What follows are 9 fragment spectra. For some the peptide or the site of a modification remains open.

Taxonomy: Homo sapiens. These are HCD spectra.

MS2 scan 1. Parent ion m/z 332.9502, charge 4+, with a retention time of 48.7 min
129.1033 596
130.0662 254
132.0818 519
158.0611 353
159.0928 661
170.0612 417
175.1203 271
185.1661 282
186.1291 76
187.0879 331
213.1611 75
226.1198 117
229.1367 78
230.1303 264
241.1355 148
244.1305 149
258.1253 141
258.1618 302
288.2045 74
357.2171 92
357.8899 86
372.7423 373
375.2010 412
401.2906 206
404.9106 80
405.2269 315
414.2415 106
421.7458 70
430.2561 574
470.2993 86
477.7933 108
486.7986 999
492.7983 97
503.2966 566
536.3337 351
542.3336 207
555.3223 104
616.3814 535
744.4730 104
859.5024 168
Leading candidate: AWVLDKLKAER
Match confidence: 99%
Also possible: none in contention
Matched intensity: 59%
Backbone bonds with an ion: 8 of 10
Measured neutral mass: 1327.772 Da
Assignments:
486.7986	y8^2+
159.0928	immonium W
430.2561	y7^2+
503.2966	y4
616.3814	y5
375.2010	y3
372.7423	y6^2+
536.3337	y9^2+
185.1661	int. VL-28
175.1203	y1
230.1303	a2
859.5024	y7
244.1305	int. DK
258.1253	b2
477.7933	b8^2+
744.4730	y6
357.2171	int. LDK
357.8899	y9^3+
470.2993	int. LDKL
213.1611	int. VL
421.7458	y7-17^2+

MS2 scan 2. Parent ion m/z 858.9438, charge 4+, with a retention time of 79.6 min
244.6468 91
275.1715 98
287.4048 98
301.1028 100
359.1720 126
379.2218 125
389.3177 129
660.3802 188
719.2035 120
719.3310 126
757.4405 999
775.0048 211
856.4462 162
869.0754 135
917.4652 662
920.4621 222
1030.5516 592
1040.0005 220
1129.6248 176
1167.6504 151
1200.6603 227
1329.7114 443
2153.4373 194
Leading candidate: LLYGTEVHTDTNKIEEFLEAVLC(+57.02)PPRYPK
Match confidence: 90%
Also possible: none in contention
Matched intensity: 61%
Backbone bonds with an ion: 7 of 28
Protein match: Chloride intracellular channel protein 1 (CLIC1, O00299)
Taxon: Homo sapiens
Measured neutral mass: 3431.746 Da
Assignments:
757.4405	y6
917.4652	y7
1030.5516	y8
1329.7114	y11
1200.6603	y10
660.3802	y5
1129.6248	y9
379.2218	y6^2+

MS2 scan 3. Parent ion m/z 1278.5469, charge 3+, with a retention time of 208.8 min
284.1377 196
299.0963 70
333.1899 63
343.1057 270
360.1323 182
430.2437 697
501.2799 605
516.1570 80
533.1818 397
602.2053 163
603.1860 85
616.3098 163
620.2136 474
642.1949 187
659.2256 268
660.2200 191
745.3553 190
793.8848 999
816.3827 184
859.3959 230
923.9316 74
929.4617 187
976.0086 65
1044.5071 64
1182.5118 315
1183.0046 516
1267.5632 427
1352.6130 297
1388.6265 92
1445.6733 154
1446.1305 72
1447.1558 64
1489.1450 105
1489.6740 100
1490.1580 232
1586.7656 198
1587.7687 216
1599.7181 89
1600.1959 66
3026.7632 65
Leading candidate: (+43.01)-MM(+15.99)NNSGYSDAGLGLGDETDEMPSTEKDLAEDAPWK
Match confidence: 60%
Also possible: (+43.01)-M(+15.99)MNNSGYSDAGLGLGDETDEMPSTEKDLAEDAPWK, probability 25%
Protein match: Filamin-C (FLNC, Q14315)
Taxon: Homo sapiens
Measured neutral mass: 3832.619 Da
Assignments, assuming the first:
793.8848	y14^2+
430.2437	y3
501.2799	y4
1183.0046	y21^2+ 13C
1267.5632	y23^2+
1182.5118	y21^2+
1352.6130	y25^2+
859.3959	y15^2+
1587.7687	y14 13C
1586.7656	y14
284.1377	int. PW
745.3553	y6
929.4617	y8
816.3827	y7
616.3098	y5
1445.6733	y27^2+
1489.1450	y28^2+
923.9316	y16^2+
1044.5071	y9
333.1899	y2

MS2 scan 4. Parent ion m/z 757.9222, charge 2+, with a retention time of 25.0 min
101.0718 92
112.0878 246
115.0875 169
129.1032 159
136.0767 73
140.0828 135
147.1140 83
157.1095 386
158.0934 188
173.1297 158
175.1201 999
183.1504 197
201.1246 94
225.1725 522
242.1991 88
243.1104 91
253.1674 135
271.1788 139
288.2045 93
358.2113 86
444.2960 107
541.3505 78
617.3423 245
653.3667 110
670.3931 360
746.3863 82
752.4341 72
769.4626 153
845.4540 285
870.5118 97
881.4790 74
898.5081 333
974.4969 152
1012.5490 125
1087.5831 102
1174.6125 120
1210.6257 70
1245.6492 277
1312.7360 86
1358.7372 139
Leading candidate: RIASLEVENQSLR
Match confidence: 90%
Also possible: none in contention
Matched intensity: 79%
Backbone bonds with an ion: 11 of 12
Protein match: Elongation factor 1-delta (EEF1D, P29692)
Taxon: Homo sapiens
Measured neutral mass: 1513.830 Da
Assignments:
175.1201	y1
157.1095	y1-18
670.3931	b6
898.5081	b8
845.4540	y7
1245.6492	y11
112.0878	immonium R-17
617.3423	y5
158.0934	y1-17
173.1297	int. SL-28
769.4626	b7
974.4969	y8
1358.7372	y12
271.1788	y2-17
253.1674	b2-17
1012.5490	b9
1174.6125	y10
653.3667	b6-17
1087.5831	y9
870.5118	a8
201.1246	int. SL
288.2045	y2
101.0718	immonium Q
243.1104	int. NQ
242.1991	a2
358.2113	y3-17
746.3863	y6
541.3505	b5
881.4790	b8-17
752.4341	b7-17
1210.6257	b11-17

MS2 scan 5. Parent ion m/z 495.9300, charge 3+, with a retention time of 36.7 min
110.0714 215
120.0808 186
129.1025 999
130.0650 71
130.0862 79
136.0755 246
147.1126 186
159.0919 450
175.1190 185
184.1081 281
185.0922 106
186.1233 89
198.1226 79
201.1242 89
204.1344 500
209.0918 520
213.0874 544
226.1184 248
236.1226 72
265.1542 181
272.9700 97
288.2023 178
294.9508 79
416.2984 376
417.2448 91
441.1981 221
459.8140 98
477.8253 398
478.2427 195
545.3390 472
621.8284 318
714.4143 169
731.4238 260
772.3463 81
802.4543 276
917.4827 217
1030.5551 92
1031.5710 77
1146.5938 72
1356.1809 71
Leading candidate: NKPDIDAWELRK selected as M+1
Match confidence: 45%
Also possible: N(+0.98)KPDIDAWELRK, probability 40%
Protein match: Cytochrome c oxidase subunit 5A, mitochondrial (COX5A, P20674)
Taxon: Homo sapiens
Measured neutral mass: 1484.768 Da (M+1 peak)
Assignments, assuming the first:
129.1025	y1-18
545.3390	y4
159.0919	immonium W
416.2984	y3
621.8284	y10^2+
802.4543	y6
731.4238	y5
226.1184	b2-17
441.1981	int. PDID
917.4827	y7
147.1126	y1
1030.5551	y8
130.0862	y1-17

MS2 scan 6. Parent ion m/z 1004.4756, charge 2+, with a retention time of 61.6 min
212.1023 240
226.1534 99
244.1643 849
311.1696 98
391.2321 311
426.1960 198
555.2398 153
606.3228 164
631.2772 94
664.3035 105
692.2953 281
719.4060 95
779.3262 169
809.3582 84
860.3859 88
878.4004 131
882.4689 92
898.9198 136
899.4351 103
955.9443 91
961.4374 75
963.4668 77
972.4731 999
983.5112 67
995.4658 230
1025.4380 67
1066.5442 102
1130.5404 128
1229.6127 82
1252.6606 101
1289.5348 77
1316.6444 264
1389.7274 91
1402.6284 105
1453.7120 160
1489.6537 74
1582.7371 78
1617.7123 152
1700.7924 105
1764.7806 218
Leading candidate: PNVDEHSVM(+15.99)TYLSQFPK
Match confidence: 99%
Also possible: none in contention
Matched intensity: 93%
Backbone bonds with an ion: 15 of 16
Measured neutral mass: 2006.937 Da
Assignments:
972.4731	prec-64^2+
244.1643	y2
391.2321	y3
692.2953	b6
1316.6444	y11
212.1023	b2
995.4658	prec-18^2+
1764.7806	b15
426.1960	b4
779.3262	b7
606.3228	y5
1453.7120	y12
555.2398	b5
1617.7123	b14
898.9198	y15^2+
878.4004	b8
1130.5404	y9
1700.7924	b15-64
1402.6284	b12
664.3035	a6
1066.5442	y9-64
226.1534	y2-18
311.1696	b3
719.4060	y6
882.4689	y7
955.9443	y16^2+
860.3859	b8-18
809.3582	b14^2+
1229.6127	y10
1582.7371	y13
1289.5348	b11
961.4374	b9-64
1489.6537	b13
1025.4380	b9
983.5112	y8

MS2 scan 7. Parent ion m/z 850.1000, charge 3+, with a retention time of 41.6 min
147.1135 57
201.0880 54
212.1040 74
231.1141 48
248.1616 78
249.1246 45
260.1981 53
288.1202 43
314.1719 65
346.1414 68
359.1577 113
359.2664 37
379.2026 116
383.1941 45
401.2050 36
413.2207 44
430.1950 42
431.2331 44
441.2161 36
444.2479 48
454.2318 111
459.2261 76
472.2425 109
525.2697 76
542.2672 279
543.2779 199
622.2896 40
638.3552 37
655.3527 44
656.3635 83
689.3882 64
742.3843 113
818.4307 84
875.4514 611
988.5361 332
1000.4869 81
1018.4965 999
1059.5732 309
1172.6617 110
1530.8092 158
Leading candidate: (+42.01)-IGGLAEFC(+57.02)KASAELALGENSEVLK
Match confidence: 90%
Also possible: none in contention
Matched intensity: 43%
Backbone bonds with an ion: 10 of 23
Protein match: Aspartate aminotransferase, mitochondrial (GOT2, P00505)
Taxon: Homo sapiens
Measured neutral mass: 2547.278 Da
Assignments:
875.4514	y8
988.5361	y9
1059.5732	y10
1530.8092	y15
359.1577	int. ASAE
1172.6617	y11
818.4307	y7
314.1719	int. LAE
689.3882	y6
147.1135	y1
201.0880	int. AE
260.1981	y2
288.1202	int. SAE
430.1950	int. NSEV
359.2664	y3
401.2050	y7-17^2+

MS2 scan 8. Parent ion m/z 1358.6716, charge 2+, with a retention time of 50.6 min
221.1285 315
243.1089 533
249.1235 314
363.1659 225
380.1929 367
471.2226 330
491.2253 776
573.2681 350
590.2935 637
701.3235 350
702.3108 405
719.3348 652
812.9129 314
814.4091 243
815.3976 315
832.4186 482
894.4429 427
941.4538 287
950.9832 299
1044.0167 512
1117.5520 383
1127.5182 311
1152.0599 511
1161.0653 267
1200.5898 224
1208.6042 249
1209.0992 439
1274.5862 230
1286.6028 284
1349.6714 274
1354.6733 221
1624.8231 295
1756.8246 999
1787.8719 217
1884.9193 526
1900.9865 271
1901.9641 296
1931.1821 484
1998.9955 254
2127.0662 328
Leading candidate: TFNQVEIKPEMIGHYLGEFSITY
Match confidence: 99%
Also possible: none in contention
Matched intensity: 78%
Backbone bonds with an ion: 14 of 22
Protein match: Small ribosomal subunit protein uS19 (RPS15, P62841)
Taxon: Homo sapiens
Measured neutral mass: 2715.329 Da
Assignments:
1756.8246	y15
491.2253	b4
719.3348	b6
590.2935	b5
243.1089	int. NQ
1884.9193	y16
1044.0167	b18^2+
1152.0599	b20-18^2+
832.4186	b7
1209.0992	b21-17^2+
894.4429	b15^2+
702.3108	b6-17
1117.5520	b19^2+
701.3235	b6-18
573.2681	b5-17
471.2226	int. NQVE
221.1285	a2
815.3976	b7-17
812.9129	b14^2+
249.1235	b2
950.9832	b16^2+
1624.8231	b14
1286.6028	y11
1349.6714	prec-18^2+
1161.0653	b20^2+
1208.6042	b21-18^2+
814.4091	b7-18
363.1659	b3
1787.8719	b15

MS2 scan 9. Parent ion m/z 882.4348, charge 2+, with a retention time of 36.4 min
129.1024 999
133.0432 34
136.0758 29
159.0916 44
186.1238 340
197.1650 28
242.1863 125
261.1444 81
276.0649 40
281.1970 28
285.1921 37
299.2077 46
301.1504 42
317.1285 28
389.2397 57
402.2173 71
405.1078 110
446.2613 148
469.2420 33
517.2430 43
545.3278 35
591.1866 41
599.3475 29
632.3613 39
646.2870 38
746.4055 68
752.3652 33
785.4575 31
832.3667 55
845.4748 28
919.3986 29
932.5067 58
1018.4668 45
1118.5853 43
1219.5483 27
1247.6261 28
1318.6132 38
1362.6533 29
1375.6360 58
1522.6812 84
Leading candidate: LKC(+57.02)DEWSVNSVGKIE
Match confidence: 99%
Also possible: none in contention
Matched intensity: 62%
Backbone bonds with an ion: 12 of 14
Protein match: Serotransferrin (TF, P02787)
Taxon: Homo sapiens
Measured neutral mass: 1762.855 Da
Assignments:
186.1238	int. GK
446.2613	y4
242.1863	b2
405.1078	int. C(+57.02)DE
1522.6812	y13
261.1444	y2
402.2173	b3
746.4055	y7
932.5067	y9
1375.6360	b12
389.2397	y3
832.3667	b6
299.2077	int. GKI
1018.4668	b8
159.0916	immonium W
1118.5853	y10
517.2430	b4
301.1504	int. SVN
591.1866	int. C(+57.02)DEW
276.0649	int. C(+57.02)D
632.3613	y6
646.2870	b5
1318.6132	b11
285.1921	int. VGK
545.3278	y5
133.0432	immonium C(cam)
752.3652	b13^2+
1362.6533	y12
919.3986	b7
1247.6261	y11
845.4748	y8
1219.5483	b10